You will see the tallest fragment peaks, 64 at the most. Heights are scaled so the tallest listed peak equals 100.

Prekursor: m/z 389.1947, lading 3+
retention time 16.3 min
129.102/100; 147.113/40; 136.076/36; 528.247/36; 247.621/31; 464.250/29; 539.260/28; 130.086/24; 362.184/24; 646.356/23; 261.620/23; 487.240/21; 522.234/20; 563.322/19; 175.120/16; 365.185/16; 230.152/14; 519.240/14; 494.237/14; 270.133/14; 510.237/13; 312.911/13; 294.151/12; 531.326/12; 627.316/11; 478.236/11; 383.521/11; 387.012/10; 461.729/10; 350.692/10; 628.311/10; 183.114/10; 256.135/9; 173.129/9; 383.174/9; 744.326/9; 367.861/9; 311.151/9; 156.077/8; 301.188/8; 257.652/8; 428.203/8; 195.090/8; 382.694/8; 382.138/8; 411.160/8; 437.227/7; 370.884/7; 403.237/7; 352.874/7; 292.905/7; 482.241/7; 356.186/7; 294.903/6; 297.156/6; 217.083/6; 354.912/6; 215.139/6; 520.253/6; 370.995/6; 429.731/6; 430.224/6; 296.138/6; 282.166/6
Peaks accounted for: 147.113 [y1 +K], 294.151 [y2 +M(+15.99)], 365.185 [y3 +A], 528.247 [y4 +Y], 627.316 [y5 +V], 382.694 [y6^2 +H], 461.729 [y8^2 +TG], 519.240 [y9^2 +D], 539.260 [b5], 270.133 [b5^2], 510.237 [b9^2], 129.102 [y1-H2O], 130.086 [y1-NH3], 230.152 [y2-CH4SO], 301.188 [y3-CH4SO], 464.250 [y4-CH4SO], 563.322 [y5-CH4SO], 350.692 [y6-CH4SO^2], 429.731 [y8-CH4SO^2], 487.240 [y9-CH4SO^2], 522.234 [b5-NH3], 261.620 [b5-NH3^2], 311.151 [b6-NH3^2], 428.203 [b8-NH3^2], 367.861 [parent-CH4SO^3], 383.521 [parent-NH3^3], 296.138 [internal-TGH], 411.160 [internal-DTGH], 136.076 [Imm-Y]
Top candidate: KDTGHVYAM(+15.99)K
ID confidence: 0.99
Chemical formula: C50H80N14O16S | Calculated mass: 1164.5597 Da | Mass error: +2.2 ppm | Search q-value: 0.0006 | Protein: Serine/threonine-protein kinase 38 (STK38, Q15208) | Location: 109-118 | Taxon: Homo sapiens

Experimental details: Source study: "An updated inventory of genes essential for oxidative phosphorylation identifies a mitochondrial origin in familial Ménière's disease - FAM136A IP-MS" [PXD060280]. Biological source: Homo sapiens. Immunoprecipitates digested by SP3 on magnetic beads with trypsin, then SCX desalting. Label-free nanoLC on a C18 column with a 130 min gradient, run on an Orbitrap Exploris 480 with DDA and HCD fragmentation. The protein sample was treated with trypsin for digestion. Fragmentation was carried out by HCD, with Orbitrap Exploris 480 as the instrument.